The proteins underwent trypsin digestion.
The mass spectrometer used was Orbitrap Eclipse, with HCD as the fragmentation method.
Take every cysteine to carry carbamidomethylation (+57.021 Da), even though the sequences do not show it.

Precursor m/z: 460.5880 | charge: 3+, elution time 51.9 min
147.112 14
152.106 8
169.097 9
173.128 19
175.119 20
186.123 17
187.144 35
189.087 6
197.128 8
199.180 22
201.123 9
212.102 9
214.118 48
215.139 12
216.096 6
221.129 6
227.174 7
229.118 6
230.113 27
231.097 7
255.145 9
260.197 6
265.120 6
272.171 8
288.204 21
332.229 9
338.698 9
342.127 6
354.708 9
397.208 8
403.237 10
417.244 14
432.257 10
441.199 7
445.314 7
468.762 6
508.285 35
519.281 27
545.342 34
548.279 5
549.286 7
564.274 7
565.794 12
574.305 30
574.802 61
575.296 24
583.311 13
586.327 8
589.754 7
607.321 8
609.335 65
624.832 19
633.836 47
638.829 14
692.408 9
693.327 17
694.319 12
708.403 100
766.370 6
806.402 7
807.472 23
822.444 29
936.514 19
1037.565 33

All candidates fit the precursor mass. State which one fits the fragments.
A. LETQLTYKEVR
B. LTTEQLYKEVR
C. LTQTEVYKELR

LTQTEVYKELR (C). The number of matched b and y ions is 3 for A, 6 for B and 14 for C.

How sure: 99%
Fragment annotation:
y5: 708.403
y9-NH3++: 574.802
y10++: 633.836
a2: 187.144
y4: 545.342
y8: 1037.565
y9-H2O++: 574.305
internal TQ: 230.113
y8++: 519.281
y6: 807.472
y2: 288.204
y1: 175.119
y7: 936.514
y10-H2O++: 624.832
y3: 417.244
y9++: 583.311
b2: 215.139
internal TQ-H2O: 212.102
y5++: 354.708
internal EV-CO: 201.123
b2-H2O: 197.128
internal TE: 231.097
y7++: 468.762
internal EV: 229.118